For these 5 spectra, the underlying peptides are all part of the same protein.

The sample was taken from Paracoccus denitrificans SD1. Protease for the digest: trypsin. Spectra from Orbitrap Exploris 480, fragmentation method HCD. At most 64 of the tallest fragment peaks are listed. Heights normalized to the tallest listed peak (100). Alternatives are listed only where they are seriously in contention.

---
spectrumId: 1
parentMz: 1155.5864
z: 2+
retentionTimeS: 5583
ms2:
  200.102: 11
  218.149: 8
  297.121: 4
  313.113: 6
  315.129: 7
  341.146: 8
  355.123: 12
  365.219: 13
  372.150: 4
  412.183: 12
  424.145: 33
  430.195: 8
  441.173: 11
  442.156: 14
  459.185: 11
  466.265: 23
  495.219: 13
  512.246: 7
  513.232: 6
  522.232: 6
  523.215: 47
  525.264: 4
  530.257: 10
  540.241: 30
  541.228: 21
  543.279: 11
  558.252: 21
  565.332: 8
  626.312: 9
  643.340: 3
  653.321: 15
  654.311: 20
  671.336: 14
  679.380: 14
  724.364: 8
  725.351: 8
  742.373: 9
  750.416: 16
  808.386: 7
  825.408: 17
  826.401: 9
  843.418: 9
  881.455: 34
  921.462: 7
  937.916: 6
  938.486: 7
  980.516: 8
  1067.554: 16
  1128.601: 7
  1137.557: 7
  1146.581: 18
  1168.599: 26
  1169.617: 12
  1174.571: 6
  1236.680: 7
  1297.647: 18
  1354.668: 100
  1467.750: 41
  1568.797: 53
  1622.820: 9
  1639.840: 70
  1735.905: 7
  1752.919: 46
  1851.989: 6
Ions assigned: [(218.149, "y2 +AK"), (365.219, "y3 +F"), (466.265, "y4 +T"), (565.332, "y5 +V"), (679.380, "y6 +N"), (750.416, "y7 +A"), (881.455, "y8 +M"), (980.516, "y9 +V"), (1067.554, "y10 +S"), (1168.599, "y11 +T"), (1297.647, "y12 +E"), (1354.668, "y13 +G"), (1467.750, "y14 +L"), (1568.797, "y15 +T"), (1639.840, "y16 +A"), (1752.919, "y17 +I"), (1851.989, "y18 +V"), (200.102, "b2 +QA"), (315.129, "b3 +D"), (372.150, "b4 +G"), (459.185, "b5 +S"), (558.252, "b6 +V"), (671.336, "b7 +I"), (742.373, "b8 +A"), (843.418, "b9 +T"), (1622.820, "y16-NH3"), (1735.905, "y17-NH3"), (297.121, "b3-H2O"), (355.123, "b4-NH3"), (441.173, "b5-H2O"), (442.156, "b5-NH3"), (540.241, "b6-H2O"), (541.228, "b6-NH3"), (653.321, "b7-H2O"), (654.311, "b7-NH3"), (724.364, "b8-H2O"), (725.351, "b8-NH3"), (825.408, "b9-H2O"), (826.401, "b9-NH3"), (938.486, "b10-H2O"), (530.257, "a6"), (643.340, "a7"), (1146.581, "prec-H2O^2")]
Peptide: QADGSVIATLGETSVMANVTFAK
Est. probability: 99%

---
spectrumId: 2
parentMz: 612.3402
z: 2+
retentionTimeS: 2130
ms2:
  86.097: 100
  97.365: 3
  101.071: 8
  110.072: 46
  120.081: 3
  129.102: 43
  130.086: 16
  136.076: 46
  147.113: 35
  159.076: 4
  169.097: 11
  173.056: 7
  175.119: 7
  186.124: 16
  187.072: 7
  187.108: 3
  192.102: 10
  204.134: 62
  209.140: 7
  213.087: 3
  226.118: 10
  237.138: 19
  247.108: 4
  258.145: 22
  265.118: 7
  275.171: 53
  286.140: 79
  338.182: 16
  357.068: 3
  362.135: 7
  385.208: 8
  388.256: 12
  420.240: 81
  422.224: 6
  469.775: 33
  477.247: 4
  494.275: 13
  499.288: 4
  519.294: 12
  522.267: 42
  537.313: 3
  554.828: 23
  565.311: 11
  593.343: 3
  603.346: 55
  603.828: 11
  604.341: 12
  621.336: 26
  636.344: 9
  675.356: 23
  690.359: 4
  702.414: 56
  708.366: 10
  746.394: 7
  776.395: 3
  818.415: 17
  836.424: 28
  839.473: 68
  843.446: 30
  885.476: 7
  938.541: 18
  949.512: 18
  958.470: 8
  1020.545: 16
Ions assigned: [(147.113, "y1 +K"), (204.134, "y2 +G"), (275.171, "y3 +A"), (388.256, "y4 +I"), (603.346, "y6 +SQ"), (702.414, "y7 +V"), (839.473, "y8 +H"), (420.240, "y8^2"), (938.541, "y9 +V"), (469.775, "y9^2"), (554.828, "y11^2 +GL"), (173.056, "b2 +DG"), (286.140, "b3 +L"), (385.208, "b4 +V"), (522.267, "b5 +H"), (621.336, "b6 +V"), (708.366, "b7 +S"), (836.424, "b8 +Q"), (949.512, "b9 +I"), (1020.545, "b10 +A"), (129.102, "y1-H2O"), (130.086, "y1-NH3"), (186.124, "y2-H2O"), (187.108, "y2-NH3"), (499.288, "y5-NH3"), (690.359, "b7-H2O"), (818.415, "b8-H2O"), (258.145, "a3"), (494.275, "a5"), (593.343, "a6"), (603.828, "prec-NH3^2"), (86.097, "imm(L/I)"), (101.071, "imm(Q)"), (110.072, "imm(H)")]
Peptide: DGLVHVSQIAGK
Est. probability: 99%

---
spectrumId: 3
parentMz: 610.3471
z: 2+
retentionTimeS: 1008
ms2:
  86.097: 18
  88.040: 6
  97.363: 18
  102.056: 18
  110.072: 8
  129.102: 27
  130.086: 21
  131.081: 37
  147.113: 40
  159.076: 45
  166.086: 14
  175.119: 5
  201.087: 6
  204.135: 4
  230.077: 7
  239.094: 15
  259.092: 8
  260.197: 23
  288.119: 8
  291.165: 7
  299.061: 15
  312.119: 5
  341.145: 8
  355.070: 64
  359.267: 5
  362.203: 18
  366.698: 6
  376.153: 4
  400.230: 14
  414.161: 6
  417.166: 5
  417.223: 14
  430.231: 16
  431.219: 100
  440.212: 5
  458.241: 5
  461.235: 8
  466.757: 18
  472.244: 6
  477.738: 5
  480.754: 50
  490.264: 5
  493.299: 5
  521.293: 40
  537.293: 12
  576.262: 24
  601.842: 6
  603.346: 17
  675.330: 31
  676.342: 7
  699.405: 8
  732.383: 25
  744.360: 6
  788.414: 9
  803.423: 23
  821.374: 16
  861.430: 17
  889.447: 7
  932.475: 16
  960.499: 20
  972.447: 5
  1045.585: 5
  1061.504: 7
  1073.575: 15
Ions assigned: [(147.113, "y1 +K"), (260.197, "y2 +L"), (359.267, "y3 +V"), (699.405, "y6 +PNE"), (521.293, "b4"), (732.383, "b6 +PN"), (366.698, "b6^2"), (861.430, "b7 +E"), (431.219, "b7^2"), (960.499, "b8 +V"), (480.754, "b8^2"), (1073.575, "b9 +L"), (537.293, "b9^2"), (129.102, "y1-H2O"), (130.086, "y1-NH3"), (466.757, "y8-H2O^2"), (1045.585, "y9-H2O"), (472.244, "b8-NH3^2"), (493.299, "a4"), (601.842, "prec-NH3^2"), (341.145, "internal PNE"), (440.212, "internal PNEV"), (86.097, "imm(L/I)"), (102.056, "imm(E)"), (110.072, "imm(H)")]
Peptide: RLNHPNEVLK
Est. probability: 99%
Likely co-fragmented peptide: SAEEAELQASGK (2+), giving b2 159.076, y2 204.135, b3 288.119, y3 291.165, y4 362.203, y5 490.264, y6 603.346, y8 803.423, y10 1061.504

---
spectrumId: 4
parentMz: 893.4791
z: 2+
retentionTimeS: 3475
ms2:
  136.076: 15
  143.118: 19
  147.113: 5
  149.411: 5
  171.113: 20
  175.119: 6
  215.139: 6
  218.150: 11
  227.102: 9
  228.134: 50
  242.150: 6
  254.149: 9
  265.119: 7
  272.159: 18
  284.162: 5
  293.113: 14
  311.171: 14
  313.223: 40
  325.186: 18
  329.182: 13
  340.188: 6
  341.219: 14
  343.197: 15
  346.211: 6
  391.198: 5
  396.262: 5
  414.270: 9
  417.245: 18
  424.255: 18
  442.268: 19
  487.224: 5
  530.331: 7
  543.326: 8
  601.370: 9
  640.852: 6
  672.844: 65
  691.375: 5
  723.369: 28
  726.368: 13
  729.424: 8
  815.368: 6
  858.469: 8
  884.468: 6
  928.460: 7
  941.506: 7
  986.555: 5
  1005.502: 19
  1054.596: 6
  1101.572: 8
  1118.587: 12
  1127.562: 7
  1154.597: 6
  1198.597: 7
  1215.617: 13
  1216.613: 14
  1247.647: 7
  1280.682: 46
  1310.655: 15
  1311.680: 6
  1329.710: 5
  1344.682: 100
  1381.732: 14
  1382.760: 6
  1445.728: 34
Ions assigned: [(147.113, "y1 +K"), (218.150, "y2 +A"), (346.211, "y3 +Q"), (417.245, "y4 +A"), (530.331, "y5 +L"), (601.370, "y6 +A"), (729.424, "y7 +Q"), (858.469, "y8 +E"), (1005.502, "y9 +M(+15.99)"), (1118.587, "y10 +I"), (1344.682, "y12 +PE"), (672.844, "y12^2"), (1445.728, "y13 +T"), (723.369, "y13^2"), (171.113, "b2 +VA"), (228.134, "b3 +G"), (341.219, "b4 +I"), (442.268, "b5 +T"), (329.182, "y3-NH3"), (941.506, "y9-CH4SO"), (1280.682, "y12-CH4SO"), (1381.732, "y13-CH4SO"), (424.255, "b5-H2O"), (143.118, "a2"), (313.223, "a4"), (414.270, "a5"), (884.468, "prec-H2O^2"), (215.139, "internal IT"), (227.102, "internal PE"), (242.150, "internal AGI"), (254.149, "internal GIT-H2O"), (272.159, "internal GIT"), (340.188, "internal PEI"), (343.197, "internal AGIT"), (487.224, "internal PEIM(+15.99)")]
Peptide: VAGITPEIM(+15.99)EQALAQAK
Est. probability: 90%

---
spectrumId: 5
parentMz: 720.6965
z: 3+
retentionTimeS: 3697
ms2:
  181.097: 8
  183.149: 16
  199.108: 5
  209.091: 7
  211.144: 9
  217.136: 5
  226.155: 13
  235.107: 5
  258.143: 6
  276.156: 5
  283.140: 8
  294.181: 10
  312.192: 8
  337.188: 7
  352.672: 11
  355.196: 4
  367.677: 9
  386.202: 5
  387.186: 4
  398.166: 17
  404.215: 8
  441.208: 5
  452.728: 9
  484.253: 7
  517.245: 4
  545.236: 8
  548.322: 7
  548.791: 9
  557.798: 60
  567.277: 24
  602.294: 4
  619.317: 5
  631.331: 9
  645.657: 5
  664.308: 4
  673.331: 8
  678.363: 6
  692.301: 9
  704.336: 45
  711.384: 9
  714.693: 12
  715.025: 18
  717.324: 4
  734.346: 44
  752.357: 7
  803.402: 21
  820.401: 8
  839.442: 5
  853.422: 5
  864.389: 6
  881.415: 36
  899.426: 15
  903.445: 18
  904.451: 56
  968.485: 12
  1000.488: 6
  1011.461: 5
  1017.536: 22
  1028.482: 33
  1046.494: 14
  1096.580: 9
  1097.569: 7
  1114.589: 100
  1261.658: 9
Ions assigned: [(276.156, "y2 +EK"), (404.215, "y3 +Q"), (567.277, "y4 +Y"), (704.336, "y5 +H"), (352.672, "y5^2"), (803.402, "y6 +V"), (904.451, "y7 +T"), (452.728, "y7^2"), (1017.536, "y8 +L"), (1114.589, "y9 +P"), (557.798, "y9^2"), (1261.658, "y10 +F"), (631.331, "y10^2"), (903.445, "y15^2"), (355.196, "b3 +EPK"), (752.357, "b7"), (899.426, "b8 +F"), (1046.494, "b9 +F"), (258.143, "y2-H2O"), (386.202, "y3-H2O"), (387.186, "y3-NH3"), (1096.580, "y9-H2O"), (1097.569, "y9-NH3"), (548.791, "y9-H2O^2"), (209.091, "b2-H2O"), (337.188, "b3-H2O"), (619.317, "b6-H2O"), (734.346, "b7-H2O"), (367.677, "b7-H2O^2"), (881.415, "b8-H2O"), (441.208, "b8-H2O^2"), (1028.482, "b9-H2O"), (199.108, "a2"), (714.693, "prec-H2O^3"), (715.025, "prec-NH3^3"), (183.149, "internal PL-CO"), (211.144, "internal PL"), (226.155, "internal PK"), (283.140, "internal PGQ"), (294.181, "internal PLT-H2O"), (312.192, "internal PLT"), (398.166, "internal PGQD"), (545.236, "internal PGQDF"), (548.322, "internal PLTVH"), (692.301, "internal PGQDFF"), (711.384, "internal PLTVHY")]
Peptide: EPKPGQDFFPLTVHYQEK
Est. probability: 99%

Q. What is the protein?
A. Polyribonucleotide nucleotidyltransferase (pnp, A1B5P9).

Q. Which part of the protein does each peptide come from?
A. QADGSVIATLGETSVMANVTFAK (26-48), EPKPGQDFFPLTVHYQEK (49-66), VAGITPEIMEQALAQAK (515-531), DGLVHVSQIAGK (650-661), RLNHPNEVLK (662-671).

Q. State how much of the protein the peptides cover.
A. A total of 80 of 715 residues (11%).